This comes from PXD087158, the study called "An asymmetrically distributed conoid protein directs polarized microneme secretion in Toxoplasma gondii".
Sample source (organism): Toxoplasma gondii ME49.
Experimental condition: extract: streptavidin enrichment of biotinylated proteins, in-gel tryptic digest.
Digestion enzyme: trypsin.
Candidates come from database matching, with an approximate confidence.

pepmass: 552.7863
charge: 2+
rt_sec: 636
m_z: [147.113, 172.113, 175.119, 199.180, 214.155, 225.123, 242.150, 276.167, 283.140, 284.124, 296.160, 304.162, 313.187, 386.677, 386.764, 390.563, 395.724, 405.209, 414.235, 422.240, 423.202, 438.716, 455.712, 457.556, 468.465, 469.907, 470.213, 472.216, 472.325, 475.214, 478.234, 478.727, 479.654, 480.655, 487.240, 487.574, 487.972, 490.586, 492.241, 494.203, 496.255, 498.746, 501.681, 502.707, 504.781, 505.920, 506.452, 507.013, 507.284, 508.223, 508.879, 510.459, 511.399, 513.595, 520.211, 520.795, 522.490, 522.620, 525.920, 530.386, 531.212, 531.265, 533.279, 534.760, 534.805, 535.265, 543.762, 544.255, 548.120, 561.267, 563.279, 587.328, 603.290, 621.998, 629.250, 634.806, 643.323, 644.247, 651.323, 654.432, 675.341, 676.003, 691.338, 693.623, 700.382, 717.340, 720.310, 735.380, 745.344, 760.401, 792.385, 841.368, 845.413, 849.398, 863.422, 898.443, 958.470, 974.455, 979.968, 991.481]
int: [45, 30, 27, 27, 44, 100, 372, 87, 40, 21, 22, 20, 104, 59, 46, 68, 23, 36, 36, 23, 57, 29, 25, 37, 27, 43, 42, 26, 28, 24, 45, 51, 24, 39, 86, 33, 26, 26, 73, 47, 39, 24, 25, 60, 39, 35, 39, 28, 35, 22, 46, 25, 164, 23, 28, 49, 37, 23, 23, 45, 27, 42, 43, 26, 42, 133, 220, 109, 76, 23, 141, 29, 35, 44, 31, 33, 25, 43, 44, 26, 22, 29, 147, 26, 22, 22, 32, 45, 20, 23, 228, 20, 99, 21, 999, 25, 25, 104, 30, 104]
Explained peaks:
mz,ion
863.42,y_8
242.15,b_2
792.39,y_7
691.34,y_6
563.28,y_5
991.48,y_9
974.46,y_9-NH3
313.19,b_3
225.12,b_2-NH3
845.41,y_8-H2O
276.17,y_2
487.24,y_9-H2O(2+)
492.24,y_4
214.16,a_2
414.24,b_4
405.21,y_3
175.12,y_1
475.21,y_4-NH3
296.16,b_3-NH3
Peptide candidates:
1. IQATQASETR (99%)
Mods: none
Elemental formula: C44H77N15O18
Share of listed intensity explained: 47%
Species: Toxoplasma gondii